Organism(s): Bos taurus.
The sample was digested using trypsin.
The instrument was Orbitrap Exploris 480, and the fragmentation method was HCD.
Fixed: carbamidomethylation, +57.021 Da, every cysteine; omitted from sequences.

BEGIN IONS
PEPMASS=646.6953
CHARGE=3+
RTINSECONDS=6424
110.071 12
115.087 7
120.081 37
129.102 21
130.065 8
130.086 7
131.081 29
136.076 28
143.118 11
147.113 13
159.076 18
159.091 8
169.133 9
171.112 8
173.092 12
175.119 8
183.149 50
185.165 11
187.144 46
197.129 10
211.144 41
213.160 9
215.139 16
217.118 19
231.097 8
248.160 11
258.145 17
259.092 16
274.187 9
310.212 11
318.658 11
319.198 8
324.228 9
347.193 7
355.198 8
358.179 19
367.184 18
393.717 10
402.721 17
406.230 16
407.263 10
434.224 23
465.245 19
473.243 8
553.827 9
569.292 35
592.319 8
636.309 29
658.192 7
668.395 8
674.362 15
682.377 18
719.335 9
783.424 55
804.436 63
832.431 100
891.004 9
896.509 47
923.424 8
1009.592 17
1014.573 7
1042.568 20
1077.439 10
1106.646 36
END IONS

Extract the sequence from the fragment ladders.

The precursor sits at m/z 646.6953 with charge 3+, so the neutral mass is 1937.064 Da.

From the C-terminus, the y series, with water plus one proton (19.018) as its origin:
y1 147.113: +128.095 = K
y2 248.160: +101.047 = T
y3 319.198: +71.038 = A
y4 406.230: +87.032 = S
y5 569.292: +163.062 = Y
y6 682.377: +113.085 = L/I
y7 783.424: +101.047 = T
y8 896.509: +113.085 = L/I
y9 1009.592: +113.083 = L/I
y10 1106.646: +97.054 = P
Final y -> MH+: 831.43 = residues not identified by this step

b ladder, starting at 1.007 for a proton, read from the N-terminus:
b2 159.076: +158.069 = a gap that could be A + S, or G + T
b? 473.243: +314.167 = a gap that could be K + W
b? 636.309: +163.066 = Y
b? 832.431: +196.122 = a gap that could be P + V
b? 1042.568: +210.137 = a gap that could be L/I + P

Result: <gap 158.069><gap 314.167>Y<gap 196.122>PLLTLYSATK, incomplete where a mass is shown. Mass does not tell L from I, so L stands for either.

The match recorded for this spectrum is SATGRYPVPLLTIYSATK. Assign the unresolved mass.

Gap 158.069 -> SA (158.069)
Gap 314.167 -> TGR (314.170)
Gap 196.122 -> PV (196.121)
Total: 1937.062 Da calculated, 1937.064 Da from the precursor.

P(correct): 0.99
Peak identities:
| m/z | ion |
|---|---|
| 129.102 | y1-H2O |
| 130.086 | y1-NH3 |
| 131.081 | a2 |
| 136.076 | imm Y |
| 147.113 | y1 |
| 159.076 | b2 |
| 169.133 | internal PV-CO |
| 173.092 | internal AT |
| 183.149 | internal PL-CO |
| 187.144 | internal LT-CO |
| 197.129 | internal PV |
| 211.144 | internal PL |
| 215.139 | internal LT |
| 248.160 | y2 |
| 310.212 | internal VPL |
| 318.658 | b6++ |
| 319.198 | y3 |
| 324.228 | internal PLL |
| 358.179 | b7-H2O++ |
| 367.184 | b7++ |
| 406.230 | y4 |
| 407.263 | internal PVPL |
| 465.245 | b9++ |
| 473.243 | b5 |
| 553.827 | y10++ |
| 569.292 | y5 |
| 636.309 | b6 |
| 682.377 | y6 |
| 783.424 | y7 |
| 804.436 | a8 |
| 832.431 | b8 |
| 896.509 | y8 |
| 1009.592 | y9 |
| 1014.573 | a10 |
| 1042.568 | b10 |
| 1106.646 | y10 |